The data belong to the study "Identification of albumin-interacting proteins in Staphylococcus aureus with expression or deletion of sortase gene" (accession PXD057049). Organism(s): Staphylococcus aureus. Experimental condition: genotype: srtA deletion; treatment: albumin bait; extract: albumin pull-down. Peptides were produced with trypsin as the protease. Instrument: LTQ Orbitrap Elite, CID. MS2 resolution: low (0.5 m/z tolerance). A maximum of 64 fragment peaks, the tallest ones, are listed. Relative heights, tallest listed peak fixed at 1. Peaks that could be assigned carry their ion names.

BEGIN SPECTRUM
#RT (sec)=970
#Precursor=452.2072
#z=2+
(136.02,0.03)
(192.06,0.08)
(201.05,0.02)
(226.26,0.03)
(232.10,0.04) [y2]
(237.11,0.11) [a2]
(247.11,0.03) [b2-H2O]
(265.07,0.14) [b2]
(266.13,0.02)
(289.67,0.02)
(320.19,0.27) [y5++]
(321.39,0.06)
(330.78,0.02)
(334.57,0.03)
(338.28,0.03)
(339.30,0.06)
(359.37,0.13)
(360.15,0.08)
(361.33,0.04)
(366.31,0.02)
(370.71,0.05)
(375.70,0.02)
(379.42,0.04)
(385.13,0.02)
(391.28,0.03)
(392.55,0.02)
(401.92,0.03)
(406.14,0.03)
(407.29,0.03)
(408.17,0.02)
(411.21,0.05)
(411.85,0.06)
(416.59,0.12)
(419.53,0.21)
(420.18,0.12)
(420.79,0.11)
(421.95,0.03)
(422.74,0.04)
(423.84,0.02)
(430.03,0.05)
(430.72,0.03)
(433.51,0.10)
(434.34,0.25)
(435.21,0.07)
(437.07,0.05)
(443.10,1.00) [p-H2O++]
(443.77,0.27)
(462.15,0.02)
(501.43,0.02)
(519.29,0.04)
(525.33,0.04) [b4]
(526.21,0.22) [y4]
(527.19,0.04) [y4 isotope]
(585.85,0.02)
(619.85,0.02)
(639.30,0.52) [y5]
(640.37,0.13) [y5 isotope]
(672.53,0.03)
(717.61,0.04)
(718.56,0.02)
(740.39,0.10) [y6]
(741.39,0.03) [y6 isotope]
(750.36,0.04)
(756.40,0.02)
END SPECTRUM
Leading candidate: YTLM(+15.99)M(+15.99)GR (secure)
Formula: C37H62N10O12S2; Monoisotopic mass: 902.3990 Da; Mass error: +0.9 ppm; Intensity explained: 48%; Cleavages seen: 5 of 6; Organism: Staphylococcus aureus; Neutral mass: 902.400 Da; Order not shown by the fragments: G6-R7